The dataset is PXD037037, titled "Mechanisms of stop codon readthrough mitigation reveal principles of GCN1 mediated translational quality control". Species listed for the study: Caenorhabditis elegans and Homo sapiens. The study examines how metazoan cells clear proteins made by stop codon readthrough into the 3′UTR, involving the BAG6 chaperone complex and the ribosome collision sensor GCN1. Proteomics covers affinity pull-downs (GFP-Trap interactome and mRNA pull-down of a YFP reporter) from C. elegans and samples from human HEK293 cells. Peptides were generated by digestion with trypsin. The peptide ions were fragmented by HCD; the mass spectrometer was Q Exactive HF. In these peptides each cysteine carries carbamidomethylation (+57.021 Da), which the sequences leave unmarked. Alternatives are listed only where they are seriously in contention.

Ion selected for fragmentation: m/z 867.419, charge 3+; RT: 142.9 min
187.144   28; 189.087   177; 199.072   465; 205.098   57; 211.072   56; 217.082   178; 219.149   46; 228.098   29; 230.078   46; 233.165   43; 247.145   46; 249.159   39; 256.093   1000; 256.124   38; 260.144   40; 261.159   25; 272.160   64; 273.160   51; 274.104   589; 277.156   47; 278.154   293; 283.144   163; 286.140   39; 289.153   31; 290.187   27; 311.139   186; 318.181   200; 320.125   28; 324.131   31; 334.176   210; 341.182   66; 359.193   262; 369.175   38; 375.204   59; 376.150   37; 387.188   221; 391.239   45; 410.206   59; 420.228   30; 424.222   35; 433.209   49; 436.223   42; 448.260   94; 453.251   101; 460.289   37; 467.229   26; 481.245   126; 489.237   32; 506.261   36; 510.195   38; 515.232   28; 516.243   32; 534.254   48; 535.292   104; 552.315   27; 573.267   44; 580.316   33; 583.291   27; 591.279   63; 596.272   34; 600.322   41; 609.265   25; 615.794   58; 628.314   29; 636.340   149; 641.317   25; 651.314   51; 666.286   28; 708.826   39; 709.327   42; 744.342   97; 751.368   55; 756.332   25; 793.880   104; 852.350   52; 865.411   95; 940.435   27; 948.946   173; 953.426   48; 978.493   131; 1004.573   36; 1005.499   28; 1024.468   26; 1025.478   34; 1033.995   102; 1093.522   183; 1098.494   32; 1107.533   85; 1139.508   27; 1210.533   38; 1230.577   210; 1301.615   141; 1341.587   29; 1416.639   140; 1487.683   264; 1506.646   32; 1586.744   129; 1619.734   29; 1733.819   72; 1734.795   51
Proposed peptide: DTGLFGIYFVADAHDLNDTSGIMK (prob. 99%)
Calculated monoisotopic mass: 2599.2265 Da
Cleavages seen: 21 of 23
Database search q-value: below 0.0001
Protein match: Cytochrome b-c1 complex subunit 1, mitochondrial (ucr-1, P98080)
Position in protein: 338-361
Species: Caenorhabditis elegans
Order taken from the database: D1-T2, M23-K24
Marked peaks:
278.154 → y2
391.239 → y3
448.260 → y4
535.292 → y5
636.340 → y6
751.368 → y7
865.411 → y8
433.209 → y8^2
978.493 → y9
1093.522 → y10
1230.577 → y11
615.794 → y11^2
1301.615 → y12
651.314 → y12^2
1416.639 → y13
708.826 → y13^2
1487.683 → y14
744.342 → y14^2
1586.744 → y15
793.880 → y15^2
1733.819 → y16
948.946 → y17^2
1033.995 → y19^2
1107.533 → y20^2
217.082 → b2
274.104 → b3
387.188 → b4
534.254 → b5
591.279 → b6
260.144 → y2-18
940.435 → y17-17^2
1025.478 → y19-17^2
199.072 → b2-18
256.093 → b3-18
369.175 → b4-18
516.243 → b5-18
573.267 → b6-18
1024.468 → b19-18^2
189.087 → a2
359.193 → a4
506.261 → a5
205.098 → int. FG
219.149 → int. FV-28
230.078 → int. ND
233.165 → int. LF-28
247.145 → int. FV
249.159 → int. IY-28
261.159 → int. LF
272.160 → int. TGL
277.156 → int. IY
283.144 → int. YF-28
286.140 → int. VAD
311.139 → int. YF
318.181 → int. GLF
324.131 → int. DAH
334.176 → int. GIY
375.204 → int. GLFG
410.206 → int. YFV
424.222 → int. IYF
481.245 → int. FGIY
709.327 → y13^2 13C